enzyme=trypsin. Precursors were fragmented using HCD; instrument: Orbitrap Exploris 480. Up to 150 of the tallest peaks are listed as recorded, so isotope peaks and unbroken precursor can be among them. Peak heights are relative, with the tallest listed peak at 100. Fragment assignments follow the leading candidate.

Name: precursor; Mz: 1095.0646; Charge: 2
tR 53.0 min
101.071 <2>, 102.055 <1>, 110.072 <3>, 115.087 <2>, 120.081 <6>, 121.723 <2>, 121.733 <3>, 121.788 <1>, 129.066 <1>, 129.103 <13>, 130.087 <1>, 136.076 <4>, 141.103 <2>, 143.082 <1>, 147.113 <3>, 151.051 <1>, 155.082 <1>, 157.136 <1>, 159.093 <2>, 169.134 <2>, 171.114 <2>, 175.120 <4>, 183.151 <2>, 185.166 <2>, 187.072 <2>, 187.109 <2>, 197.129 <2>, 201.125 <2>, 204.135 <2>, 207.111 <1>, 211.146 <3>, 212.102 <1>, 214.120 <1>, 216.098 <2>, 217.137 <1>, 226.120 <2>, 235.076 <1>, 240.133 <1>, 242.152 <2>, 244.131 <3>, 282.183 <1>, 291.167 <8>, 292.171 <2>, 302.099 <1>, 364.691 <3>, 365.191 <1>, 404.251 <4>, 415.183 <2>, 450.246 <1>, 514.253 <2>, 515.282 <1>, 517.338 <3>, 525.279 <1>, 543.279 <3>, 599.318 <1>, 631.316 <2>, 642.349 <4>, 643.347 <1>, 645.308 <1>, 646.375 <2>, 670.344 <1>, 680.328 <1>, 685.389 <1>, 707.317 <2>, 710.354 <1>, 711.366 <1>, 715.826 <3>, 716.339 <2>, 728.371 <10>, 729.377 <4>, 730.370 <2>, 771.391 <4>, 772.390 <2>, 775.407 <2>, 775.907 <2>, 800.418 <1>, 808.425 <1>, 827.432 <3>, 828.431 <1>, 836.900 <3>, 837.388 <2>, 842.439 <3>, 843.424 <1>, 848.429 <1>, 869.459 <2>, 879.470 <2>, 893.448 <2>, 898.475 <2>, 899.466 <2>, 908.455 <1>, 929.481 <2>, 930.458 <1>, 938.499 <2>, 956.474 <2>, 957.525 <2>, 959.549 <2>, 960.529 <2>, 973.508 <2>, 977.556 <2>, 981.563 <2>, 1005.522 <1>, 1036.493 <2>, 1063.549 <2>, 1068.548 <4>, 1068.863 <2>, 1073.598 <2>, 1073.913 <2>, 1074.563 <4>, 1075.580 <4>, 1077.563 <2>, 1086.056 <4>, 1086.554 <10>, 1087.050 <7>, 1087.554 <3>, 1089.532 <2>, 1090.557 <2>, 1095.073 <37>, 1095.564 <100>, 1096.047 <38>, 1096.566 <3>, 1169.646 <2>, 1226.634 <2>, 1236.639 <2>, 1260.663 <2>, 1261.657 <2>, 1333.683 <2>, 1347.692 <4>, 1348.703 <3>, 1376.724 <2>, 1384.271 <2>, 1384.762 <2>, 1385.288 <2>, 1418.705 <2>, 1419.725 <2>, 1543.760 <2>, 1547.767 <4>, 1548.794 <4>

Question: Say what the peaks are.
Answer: 147.113 -> y1 +K | 204.135 -> y2 +G | 291.167 -> y3 +S | 404.251 -> y4 +I | 517.338 -> y5 +L | 646.375 -> y6 +E | 959.549 -> y9 +EAL | 1074.563 -> y10 +D | 1260.663 -> y11 +W | 1347.692 -> y12 +S | 1418.705 -> y13 +A | 1547.767 -> y14 +E | 973.508 -> y18^2 | 244.131 -> b2 +KN[Deamidated] | 543.279 -> b5 +GEL | 642.349 -> b6 +V | 771.391 -> b7 +E | 842.439 -> b8 +A | 929.481 -> b9 +S | 715.826 -> b13^2 | 1543.760 -> b14 +L | 836.900 -> b15^2 +E | 893.448 -> b16^2 +L | 129.103 -> y1-H2O | 130.087 -> y1-NH3 | 187.109 -> y2-NH3 | 226.120 -> b2-H2O | 525.279 -> b5-H2O | 707.317 -> b13-NH3^2 | 515.282 -> a5 | 1086.056 -> precursor-H2O^2 | 1086.554 -> precursor-NH3^2 | 302.099 -> N[Deamidated]GE internal | 415.183 -> N[Deamidated]GEL internal | 102.055 -> imm E | 159.093 -> imm W | 292.171 -> y3 M+1 | 643.347 -> b6 M+1 | 772.390 -> b7 M+1 | 1087.050 -> precursor-NH3^2 M+1 | 1087.554 -> precursor-NH3^2 M+2 | 1261.657 -> y11 M+1 | 1348.703 -> y12 M+1

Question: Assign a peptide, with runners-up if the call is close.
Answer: KN[Deamidated]GELVEASWDEALELISGK
Match confidence: 90%
Next best: KN[Deamidated]GELVEASWDEAIELISGK, 5%
I/L variants: identical fragment masses.

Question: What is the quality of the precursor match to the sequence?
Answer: +11.3 ppm, based on a calculated m/z of 1095.0522.

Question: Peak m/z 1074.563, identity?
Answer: The peak at m/z 1074.563 comes from y10, that is, the last 10 residues (DEALELISGK), charge 1+.